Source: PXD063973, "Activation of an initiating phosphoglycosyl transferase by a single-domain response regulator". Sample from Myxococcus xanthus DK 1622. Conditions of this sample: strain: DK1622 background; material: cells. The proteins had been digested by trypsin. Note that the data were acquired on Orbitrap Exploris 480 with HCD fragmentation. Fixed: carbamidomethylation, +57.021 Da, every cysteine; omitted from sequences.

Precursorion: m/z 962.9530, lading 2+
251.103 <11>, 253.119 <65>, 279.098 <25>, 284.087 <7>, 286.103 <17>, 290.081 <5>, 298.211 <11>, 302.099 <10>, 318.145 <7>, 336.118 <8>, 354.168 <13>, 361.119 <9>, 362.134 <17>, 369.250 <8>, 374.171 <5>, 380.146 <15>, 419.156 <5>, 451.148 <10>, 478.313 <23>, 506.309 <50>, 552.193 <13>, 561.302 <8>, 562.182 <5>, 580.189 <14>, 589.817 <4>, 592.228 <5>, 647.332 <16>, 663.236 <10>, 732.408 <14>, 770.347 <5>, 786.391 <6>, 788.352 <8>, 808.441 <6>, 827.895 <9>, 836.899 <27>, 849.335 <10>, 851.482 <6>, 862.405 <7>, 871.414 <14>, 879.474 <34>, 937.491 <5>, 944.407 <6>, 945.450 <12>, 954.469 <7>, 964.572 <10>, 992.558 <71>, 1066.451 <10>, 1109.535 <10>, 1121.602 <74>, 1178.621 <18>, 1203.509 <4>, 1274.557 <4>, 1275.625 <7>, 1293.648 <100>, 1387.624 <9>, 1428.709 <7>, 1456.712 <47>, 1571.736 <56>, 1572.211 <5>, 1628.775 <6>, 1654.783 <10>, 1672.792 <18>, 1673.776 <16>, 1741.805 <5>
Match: AILAHPEFIEGDYDTSF (confidence 99%)
Theoretical neutral mass: 1923.8891 Da
Matched intensity: 77%
Protein match: Propionyl-CoA carboxylase, alpha subunit (pccA, Q1DDA2)
Residues: 425-441
Order not fixed by the main ion series: A1-L3, P6-E7, S16-F17
Marked peaks: 251.103: int DY-CO | 253.119: y2 | 279.098: int DY | 284.087: int EGD-H2O | 298.211: b3 | 302.099: int EGD | 336.118: int GDY | 354.168: y3 | 362.134: int YDT-H2O | 369.250: b4 | 374.171: int PEF | 380.146: int YDT | 451.148: int GDYD | 478.313: a5 | 506.309: b5 | 561.302: b10²⁺ | 589.817: b11²⁺ | 647.332: b12²⁺ | 732.408: b7 | 827.895: b15-H2O²⁺ | 836.899: b15²⁺ | 851.482: a8 | 871.414: b16-H2O²⁺ | 879.474: b8 | 992.558: b9 | 1121.602: b10 | 1178.621: b11 | 1293.648: b12 | 1428.709: a13 | 1456.712: b13 | 1571.736: b14 | 1654.783: b15-H2O | 1672.792: b15 | 1741.805: b16-H2O